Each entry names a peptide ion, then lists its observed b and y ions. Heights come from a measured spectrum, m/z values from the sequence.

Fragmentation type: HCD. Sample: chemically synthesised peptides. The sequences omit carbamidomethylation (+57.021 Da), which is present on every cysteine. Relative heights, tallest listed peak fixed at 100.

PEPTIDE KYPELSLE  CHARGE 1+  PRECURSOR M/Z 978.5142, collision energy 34
148.0604 : 5% [y_1]
261.1445 : 13% [y_2]
292.1656 : 10% [b_2]
348.1765 : 6% [y_3]
389.2183 : 3% [b_3]
461.2606 : 12% [y_4]
518.2609 : 8% [b_4]
590.3032 : 8% [y_5]
631.3450 : 11% [b_5]
687.3560 : 100% [y_6]
718.3770 : 8% [b_6]
831.4611 : 12% [b_7]
850.4193 : 16% [y_7]

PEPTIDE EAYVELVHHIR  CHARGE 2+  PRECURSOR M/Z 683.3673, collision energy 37
175.1190 : 29% [y_1]
201.0870 : 57% [b_2]
288.2030 : 19% [y_2]
331.1983 : 4% [y_5^2]
364.1503 : 33% [b_3]
387.7403 : 7% [y_6^2]
425.2619 : 40% [y_3]
452.2616 : 7% [y_7^2]
463.2187 : 8% [b_4]
501.7958 : 6% [y_8^2]
562.3209 : 69% [y_4]
583.3275 : 3% [y_9^2]
592.2613 : 5% [b_5]
618.8460 : 2% [y_10^2]
661.3893 : 54% [y_5]
705.3454 : 3% [b_6]
774.4733 : 54% [y_6]
903.5159 : 100% [y_7]
941.4727 : 2% [b_8]
1002.5844 : 51% [y_8]
1078.5316 : 1% [b_9]
1165.6477 : 14% [y_9]
1236.6848 : 1% [y_10]

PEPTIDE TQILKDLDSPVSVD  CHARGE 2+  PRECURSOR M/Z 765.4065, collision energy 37
134.0448 : 2% [y_1]
230.1135 : 100% [b_2]
233.1132 : 14% [y_2]
320.1452 : 4% [y_3]
343.1976 : 45% [b_3]
419.2137 : 1% [y_4]
456.2816 : 12% [b_4]
464.2609 : 1% [b_8^2]
507.7769 : 2% [b_9^2]
516.2664 : 7% [y_5]
556.3033 : 3% [b_10^2]
584.3766 : 2% [b_5]
603.2985 : 2% [y_6]
699.4036 : 11% [b_6]
812.4876 : 8% [b_7]
927.5146 : 8% [b_8]
1014.5466 : 19% [b_9]
1074.5314 : 1% [y_10]
1210.6677 : 1% [b_11]
1300.6995 : 1% [y_12]

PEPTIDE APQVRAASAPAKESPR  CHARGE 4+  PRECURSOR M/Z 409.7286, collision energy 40
136.5895 : 2% [y_2^2]
169.0972 : 17% [b_2]
175.1190 : 27% [y_1]
272.1717 : 22% [y_2]
276.6663 : 3% [b_5^2]
297.1557 : 1% [b_3]
308.6743 : 8% [y_5^2]
312.1848 : 11% [b_6^2]
344.1928 : 5% [y_6^2]
359.2037 : 61% [y_3]
391.2194 : 16% [b_8^2]
392.7192 : 24% [y_7^2]
396.2242 : 1% [b_4]
428.2378 : 2% [y_8^2]
447.2529 : 2% [y_13^3]
471.7538 : 1% [y_9^2]
488.2463 : 100% [y_4]
489.9391 : 3% [y_14^3]
522.2900 : 1% [y_15^3]
552.3253 : 3% [b_5]
616.3413 : 57% [y_5]
620.8415 : 1% [y_12^2]
623.3624 : 7% [b_6]
639.3517 : 6% [b_13^2]
687.3784 : 55% [y_6]
734.4050 : 5% [y_14^2]
781.4315 : 50% [b_8]
784.4312 : 30% [y_7]
852.4686 : 7% [b_9]
855.4683 : 2% [y_8]
942.5003 : 1% [y_9]
949.5214 : 3% [b_10]
1013.5374 : 1% [y_10]
1084.5746 : 1% [y_11]

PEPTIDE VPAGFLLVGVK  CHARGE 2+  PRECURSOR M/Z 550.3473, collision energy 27
147.1128 : 3% [y_1]
197.1284 : 9% [b_2]
268.1656 : 3% [b_3]
303.2027 : 2% [y_3]
402.2711 : 1% [y_4]
500.8131 : 100% [y_10^2]
515.3552 : 2% [y_5]
628.4392 : 3% [y_6]
775.5076 : 2% [y_7]
832.5291 : 11% [y_8]
903.5662 : 17% [y_9]
1000.6190 : 5% [y_10]

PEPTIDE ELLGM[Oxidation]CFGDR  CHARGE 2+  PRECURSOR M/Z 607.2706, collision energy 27
175.1190 : 9% [y_1]
243.1339 : 51% [b_2]
290.1459 : 5% [y_2]
327.6368 : 1% [y_5^2]
347.1674 : 23% [y_3]
356.2180 : 4% [b_3]
401.1545 : 13% [y_6^2]
413.2395 : 1% [b_4]
429.6653 : 18% [y_7^2]
486.2073 : 76% [y_8^2]
494.2358 : 18% [y_4]
542.7493 : 5% [y_9^2]
654.2664 : 48% [y_5]
801.3018 : 16% [y_6]
858.3233 : 100% [y_7]
971.4073 : 42% [y_8]

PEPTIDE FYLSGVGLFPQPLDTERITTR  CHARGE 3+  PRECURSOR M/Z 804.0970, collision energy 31
175.1190 : 9% [y_1]
311.1390 : 47% [b_2]
377.2143 : 2% [y_3]
424.2231 : 7% [b_3]
438.7485 : 6% [y_7^2]
490.2984 : 2% [y_4]
496.2620 : 1% [y_8^2]
511.2551 : 3% [b_4]
568.2766 : 2% [b_5]
601.3304 : 11% [y_10^2]
646.3995 : 4% [y_5]
665.3597 : 2% [y_11^2]
667.3450 : 1% [b_6]
713.8860 : 65% [y_12^2]
724.3665 : 1% [b_7]
787.4203 : 43% [y_13^2]
837.4505 : 1% [b_8]
843.9623 : 15% [y_14^2]
872.4730 : 100% [y_15^2]
876.4897 : 15% [y_7]
922.0073 : 18% [y_16^2]
950.5180 : 41% [y_17^2]
991.5167 : 1% [y_8]
994.0340 : 73% [y_18^2]
1050.5760 : 35% [y_19^2]
1132.1077 : 2% [y_20^2]
1201.6536 : 3% [y_10]
1426.7649 : 4% [y_12]

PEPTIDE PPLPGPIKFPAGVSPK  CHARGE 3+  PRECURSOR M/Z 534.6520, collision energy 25
147.1128 : 21% [y_1]
244.1656 : 19% [y_2]
308.1969 : 7% [b_3]
328.1923 : 67% [y_7^2]
331.1976 : 6% [y_3]
401.7265 : 51% [y_8^2]
462.2711 : 11% [b_5]
474.2893 : 65% [b_9^2]
487.2875 : 13% [y_5]
558.3246 : 17% [y_6]
558.3342 : 17% [b_11^2]
647.8795 : 45% [y_13^2]
655.3774 : 100% [y_7]
672.4079 : 42% [b_7]
679.8952 : 9% [b_14^2]
752.9479 : 38% [y_15^2]
800.5029 : 33% [b_8]
802.4457 : 23% [y_8]
947.5713 : 10% [b_9]

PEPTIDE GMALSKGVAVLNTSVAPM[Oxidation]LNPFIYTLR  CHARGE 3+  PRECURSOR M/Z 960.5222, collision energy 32
175.1190 : 39% [y_1]
189.0692 : 12% [b_2]
260.1064 : 30% [b_3]
288.2030 : 6% [y_2]
373.1904 : 5% [b_4]
389.2507 : 15% [y_3]
408.2258 : 6% [b_9^2]
457.7600 : 8% [b_10^2]
460.2224 : 5% [b_5]
552.3140 : 46% [y_4]
571.3235 : 7% [b_12^2]
588.3174 : 7% [b_6]
621.8474 : 14% [b_13^2]
642.3445 : 8% [y_10^2]
645.3389 : 5% [b_7]
665.3981 : 26% [y_5]
690.8708 : 77% [y_11^2]
726.3894 : 13% [y_12^2]
744.4073 : 20% [b_8]
812.4665 : 7% [y_6]
815.4444 : 22% [b_9]
909.5193 : 100% [y_7]
914.5128 : 47% [b_10]
1023.5622 : 46% [y_8]
1027.5969 : 30% [b_11]
1136.6462 : 24% [y_9]
1141.6398 : 9% [b_12]
1380.7344 : 82% [y_11]
1451.7715 : 20% [y_12]
1499.8251 : 15% [b_16]

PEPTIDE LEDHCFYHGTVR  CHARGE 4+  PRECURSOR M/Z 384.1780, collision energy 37
175.1190 : 35% [y_1]
274.1874 : 7% [y_2]
285.1613 : 27% [y_5^2]
366.6930 : 4% [y_6^2]
375.2350 : 11% [y_3]
392.8504 : 2% [y_9^3]
431.1927 : 1% [y_10^3]
432.2565 : 100% [y_4]
520.2426 : 4% [y_8^2]
569.3154 : 39% [y_5]
588.7720 : 1% [y_9^2]
732.3787 : 14% [y_6]
879.4471 : 5% [y_7]
1039.4778 : 4% [y_8]